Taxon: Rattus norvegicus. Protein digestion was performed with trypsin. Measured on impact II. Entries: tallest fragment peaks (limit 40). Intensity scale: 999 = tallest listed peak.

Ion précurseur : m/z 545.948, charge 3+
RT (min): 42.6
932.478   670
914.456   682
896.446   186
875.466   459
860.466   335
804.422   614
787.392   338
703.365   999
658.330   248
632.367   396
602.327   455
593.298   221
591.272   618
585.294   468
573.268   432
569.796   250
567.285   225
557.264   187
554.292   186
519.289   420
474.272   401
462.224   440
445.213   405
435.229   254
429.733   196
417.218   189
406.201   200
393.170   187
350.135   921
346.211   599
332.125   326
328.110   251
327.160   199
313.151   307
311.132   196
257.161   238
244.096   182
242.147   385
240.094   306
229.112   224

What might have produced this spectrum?
EGYLQIGATTQQAQK
Assignment confidence: very high, 99%
Alternatives: nothing close

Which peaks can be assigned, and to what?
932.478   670 [y9]
914.456   682 [y9-H2O]
896.446   186 [?]
875.466   459 [y8]
860.466   335 [?]
804.422   614 [y7]
787.392   338 [y7-NH3]
703.365   999 [y6]
658.330   248 [?]
632.367   396 [?]
602.327   455 [y5]
593.298   221 [?]
591.272   618 [b5]
585.294   468 [y5-NH3]
573.268   432 [b5-H2O]
569.796   250 [?]
567.285   225 [?]
557.264   187 [?]
554.292   186 [?]
519.289   420 [?]
474.272   401 [y4]
462.224   440 [?]
445.213   405 [b4-H2O]
435.229   254 [?]
429.733   196 [?]
417.218   189 [?]
406.201   200 [?]
393.170   187 [?]
350.135   921 [b3]
346.211   599 [y3]
332.125   326 [b3-H2O]
328.110   251 [?]
327.160   199 [?]
313.151   307 [?]
311.132   196 [?]
257.161   238 [y2-H2O]
244.096   182 [?]
242.147   385 [?]
240.094   306 [?]
229.112   224 [?]

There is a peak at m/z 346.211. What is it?
The signal at m/z 346.211 is annotated y3: the last 3 residues (AQK), charge 1+.

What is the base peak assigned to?
Assignment for m/z 703.365: y6, i.e. the last 6 residues (TQQAQK), charge 1+.

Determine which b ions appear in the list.
b3 and b5.

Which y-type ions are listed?
y3, y4, y5, y6, y7, y8 and y9.